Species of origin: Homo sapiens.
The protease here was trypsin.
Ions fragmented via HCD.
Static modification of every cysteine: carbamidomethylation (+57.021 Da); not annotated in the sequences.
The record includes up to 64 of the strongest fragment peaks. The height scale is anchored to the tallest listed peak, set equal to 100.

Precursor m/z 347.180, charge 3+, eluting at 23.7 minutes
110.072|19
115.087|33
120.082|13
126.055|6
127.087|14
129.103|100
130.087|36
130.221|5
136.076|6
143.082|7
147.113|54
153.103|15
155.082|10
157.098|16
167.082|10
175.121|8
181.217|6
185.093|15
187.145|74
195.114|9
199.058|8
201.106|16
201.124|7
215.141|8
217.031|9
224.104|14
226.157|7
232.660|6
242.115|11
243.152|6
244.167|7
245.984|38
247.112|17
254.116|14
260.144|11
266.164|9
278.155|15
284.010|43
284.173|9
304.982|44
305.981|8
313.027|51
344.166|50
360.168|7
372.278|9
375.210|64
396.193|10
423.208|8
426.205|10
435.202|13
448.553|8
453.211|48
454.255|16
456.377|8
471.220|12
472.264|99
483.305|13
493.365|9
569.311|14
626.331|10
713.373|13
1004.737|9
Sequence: AASPSGPPPMK
Match confidence: 99%
Mods: none
Formula: C45H74N12O14S
Cleavages seen: 8 of 10
Taxon: Homo sapiens
Residues whose order the peaks leave open: S3-P4
Explained peaks: y1 (147.113); y2 (278.155); y3 (375.210); y4 (472.264); y5 (569.311); y6 (626.331); y7 (713.373); b2 (143.082); b6 (471.220); y1-H2O (129.103); y1-NH3 (130.087); y2-H2O (260.144); y4-H2O (454.255); b5-H2O (396.193); b6-H2O (453.211); a2 (115.087); int. PSG-H2O (224.104); int. PSG (242.115); int. PPPM (423.208)